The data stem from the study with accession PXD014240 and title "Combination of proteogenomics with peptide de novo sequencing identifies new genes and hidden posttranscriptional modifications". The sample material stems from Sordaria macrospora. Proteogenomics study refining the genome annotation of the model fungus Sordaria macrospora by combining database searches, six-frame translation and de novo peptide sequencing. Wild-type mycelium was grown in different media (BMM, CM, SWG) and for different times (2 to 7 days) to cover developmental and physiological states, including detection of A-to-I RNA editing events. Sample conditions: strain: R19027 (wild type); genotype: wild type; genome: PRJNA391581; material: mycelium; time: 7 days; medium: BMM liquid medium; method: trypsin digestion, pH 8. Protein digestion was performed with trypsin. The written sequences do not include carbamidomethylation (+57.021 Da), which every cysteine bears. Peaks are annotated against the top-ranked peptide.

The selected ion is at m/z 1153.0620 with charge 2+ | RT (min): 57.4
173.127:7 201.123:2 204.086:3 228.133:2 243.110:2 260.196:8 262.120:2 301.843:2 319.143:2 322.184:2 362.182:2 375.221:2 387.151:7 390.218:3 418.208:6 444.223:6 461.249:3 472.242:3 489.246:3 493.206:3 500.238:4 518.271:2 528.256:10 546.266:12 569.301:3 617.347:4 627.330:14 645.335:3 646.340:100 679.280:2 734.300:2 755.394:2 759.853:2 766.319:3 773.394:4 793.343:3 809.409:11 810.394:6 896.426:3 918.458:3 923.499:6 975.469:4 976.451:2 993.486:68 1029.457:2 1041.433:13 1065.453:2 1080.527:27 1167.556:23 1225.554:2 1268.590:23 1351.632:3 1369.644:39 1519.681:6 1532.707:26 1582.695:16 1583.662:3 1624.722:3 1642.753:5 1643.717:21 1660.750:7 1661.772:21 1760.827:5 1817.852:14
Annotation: 228.133 = b3, 260.196 = y2, 262.120 = int. GGF, 375.221 = y3, 387.151 = int. PSSD, 461.249 = a6, 489.246 = b6, 518.271 = a7, 528.256 = b7-H2O, 546.266 = b7, 627.330 = b8-H2O, 645.335 = b8, 646.340 = y6, 755.394 = b9-H2O, 773.394 = b9, 809.409 = y7, 896.426 = y8, 918.458 = b10-H2O, 975.469 = y9-H2O, 976.451 = y9-NH3, 993.486 = y9, 1080.527 = y10, 1167.556 = y11, 1268.590 = y12, 1351.632 = y13-H2O, 1369.644 = y13, 1532.707 = y14, 1642.753 = b17-NH3, 1643.717 = y15-NH3, 1660.750 = y15
Proposed peptides:
1) GAVGGFGVQYTTSSPSYPSSDLK 90%
Modified residues: none | Chemical formula: C102H153N25O36 | Theoretical neutral mass: 2304.0910 Da | Precursor error: +8.0 ppm | Bond coverage: 15 of 22 | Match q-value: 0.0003 | From protein: FAD-binding domain-containing protein (SMACR_06900, A0A8S8ZUA5) | Position in protein: 396-418 | Species: Sordaria macrospora | Precursor neutral mass: 2304.109 Da | Order taken from the database: G1-V3, G4-F6, P18-S20, L22-K23